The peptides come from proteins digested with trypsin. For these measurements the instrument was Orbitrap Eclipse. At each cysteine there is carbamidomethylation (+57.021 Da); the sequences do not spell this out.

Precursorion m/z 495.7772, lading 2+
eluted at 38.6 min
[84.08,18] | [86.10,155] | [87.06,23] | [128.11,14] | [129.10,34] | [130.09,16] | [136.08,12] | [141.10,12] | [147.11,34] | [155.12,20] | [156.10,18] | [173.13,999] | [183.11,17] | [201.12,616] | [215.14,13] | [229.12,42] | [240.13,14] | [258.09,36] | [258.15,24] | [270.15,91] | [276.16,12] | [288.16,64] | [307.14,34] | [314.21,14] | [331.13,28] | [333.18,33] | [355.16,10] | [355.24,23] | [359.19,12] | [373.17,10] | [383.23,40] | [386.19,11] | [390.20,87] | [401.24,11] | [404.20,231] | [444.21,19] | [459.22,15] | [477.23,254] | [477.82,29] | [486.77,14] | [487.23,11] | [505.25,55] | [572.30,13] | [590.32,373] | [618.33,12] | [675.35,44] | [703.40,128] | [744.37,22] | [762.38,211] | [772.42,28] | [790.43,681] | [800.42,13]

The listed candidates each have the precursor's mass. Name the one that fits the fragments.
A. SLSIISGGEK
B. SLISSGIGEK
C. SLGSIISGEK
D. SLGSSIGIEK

SLSIISGGEK, listed as A.

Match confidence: confident, 99%
Peak labels:
| m/z | ion |
|---|---|
| 84.08 | immonium K-NH3 |
| 86.10 | immonium L/I |
| 129.10 | y1-H2O+ |
| 130.09 | y1-NH3+ |
| 147.11 | y1+ |
| 173.13 | a2+ |
| 183.11 | b2-H2O+ |
| 201.12 | b2+ |
| 258.15 | y2-H2O+ |
| 270.15 | b3-H2O+ |
| 276.16 | y2+ |
| 288.16 | b3+ |
| 314.21 | LSI internal |
| 331.13 | SGGE internal |
| 333.18 | y3+ |
| 373.17 | y4-NH3+ |
| 383.23 | b4-H2O+ |
| 390.20 | y4+ |
| 401.24 | b4+ |
| 459.22 | y5-H2O+ |
| 477.23 | y5+ |
| 486.77 | parent-H2O++ |
| 572.30 | y6-H2O+ |
| 590.32 | y6+ |
| 703.40 | y7+ |
| 772.42 | y8-H2O+ |
| 790.43 | y8+ |